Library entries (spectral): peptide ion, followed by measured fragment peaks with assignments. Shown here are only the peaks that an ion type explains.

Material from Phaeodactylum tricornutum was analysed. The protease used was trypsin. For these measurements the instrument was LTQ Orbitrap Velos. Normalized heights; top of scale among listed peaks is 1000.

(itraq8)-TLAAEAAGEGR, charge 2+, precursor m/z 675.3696
102.054;208 <immonium E>|112.086;426 <immonium R-NH3>|158.092;569 <y1-NH3>|175.118;990 <y1>|215.113;309 <y2-NH3>|232.139;1000 <y2>|272.122;284 <internal AAE>|401.174;245 <y4-NH3>|
406.256;533 <b1>|418.200;231 <y4>|489.240;271 <y5>|519.338;259 <b2>|560.275;752 <y6>|590.378;192 <b3>|661.419;167 <b4>|689.313;231 <y7>|
760.353;282 <y8>|831.388;711 <y9>|944.472;568 <y10>
How sure: high

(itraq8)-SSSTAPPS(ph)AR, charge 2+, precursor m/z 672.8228
158.091;230 <y1-NH3>|175.118;1000 <y1>|246.155;361 <y2>|255.145;293 <y5-H3PO4²⁺>|315.175;183 <y3-H3PO4>|392.242;339 <b1>|479.273;348 <b2>|509.282;835 <y5-H3PO4>|
548.293;181 <b3-H2O>|566.307;251 <b3>|580.316;390 <y6-H3PO4>|623.834;705 <precursor-H3PO4²⁺>|639.358;140 <a4>|649.342;279 <b4-H2O>|667.347;311 <b4>|710.391;231 <a5>|
738.386;408 <b5>|768.404;237 <y8-H3PO4>|855.431;395 <y9-H3PO4>
How sure: high